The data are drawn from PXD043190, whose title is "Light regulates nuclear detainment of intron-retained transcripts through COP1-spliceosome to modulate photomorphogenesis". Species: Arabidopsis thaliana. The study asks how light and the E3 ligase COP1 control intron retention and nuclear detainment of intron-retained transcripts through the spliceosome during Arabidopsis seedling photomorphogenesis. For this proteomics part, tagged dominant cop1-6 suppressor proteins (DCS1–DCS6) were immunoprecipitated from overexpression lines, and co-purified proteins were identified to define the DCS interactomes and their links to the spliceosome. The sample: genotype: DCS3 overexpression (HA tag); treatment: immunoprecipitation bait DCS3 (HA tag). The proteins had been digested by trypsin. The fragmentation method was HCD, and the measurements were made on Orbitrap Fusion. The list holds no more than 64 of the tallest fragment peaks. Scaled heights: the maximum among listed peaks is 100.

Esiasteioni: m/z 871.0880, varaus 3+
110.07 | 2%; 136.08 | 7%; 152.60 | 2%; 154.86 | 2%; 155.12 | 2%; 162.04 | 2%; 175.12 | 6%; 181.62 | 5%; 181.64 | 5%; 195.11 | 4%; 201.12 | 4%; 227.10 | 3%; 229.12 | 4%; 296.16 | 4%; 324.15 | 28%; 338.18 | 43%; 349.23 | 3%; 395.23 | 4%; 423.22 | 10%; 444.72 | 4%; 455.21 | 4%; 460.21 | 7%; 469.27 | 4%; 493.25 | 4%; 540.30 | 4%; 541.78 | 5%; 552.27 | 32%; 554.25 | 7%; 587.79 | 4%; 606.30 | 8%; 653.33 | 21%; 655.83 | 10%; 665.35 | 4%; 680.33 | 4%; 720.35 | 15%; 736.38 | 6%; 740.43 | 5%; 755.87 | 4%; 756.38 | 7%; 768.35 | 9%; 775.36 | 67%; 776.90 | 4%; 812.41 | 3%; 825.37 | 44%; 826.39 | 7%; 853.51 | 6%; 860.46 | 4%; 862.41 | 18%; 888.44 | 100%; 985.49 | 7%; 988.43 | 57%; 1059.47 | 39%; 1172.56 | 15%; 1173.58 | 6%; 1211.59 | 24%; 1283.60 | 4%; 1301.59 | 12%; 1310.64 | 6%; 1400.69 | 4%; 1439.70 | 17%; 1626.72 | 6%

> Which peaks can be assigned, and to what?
[(175.12, "y1 +R"), (338.18, "y2 +Y"), (554.25, "y4 +TD"), (653.33, "y5 +V"), (768.35, "y6 +D"), (825.37, "y7 +G"), (988.43, "y8 +Y"), (1059.47, "y9 +A"), (1172.56, "y10 +L"), (1301.59, "y11 +E"), (862.41, "y15++"), (460.21, "b4"), (775.36, "b7 +LSD"), (888.44, "b8 +L"), (444.72, "b8++"), (985.49, "b9 +P"), (493.25, "b9++"), (541.78, "b10++ +P"), (1211.59, "b11 +E"), (606.30, "b11++"), (1310.64, "b12 +V"), (655.83, "b12++"), (1439.70, "b13 +E"), (720.35, "b13++"), (776.90, "b14++ +L"), (812.41, "b15++ +A"), (195.11, "int(PP)"), (201.12, "int(LS)"), (227.10, "int(PE)"), (229.12, "int(DL)"), (324.15, "int(PPE)"), (423.22, "int(DLPP)"), (455.21, "int(PEVE)"), (552.27, "int(PPEVE)"), (665.35, "int(PPEVEL)"), (136.08, "imm Y")]

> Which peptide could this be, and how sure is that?
RTSDLSDLPPEVELAYGDVTDYR
Probability: 0.99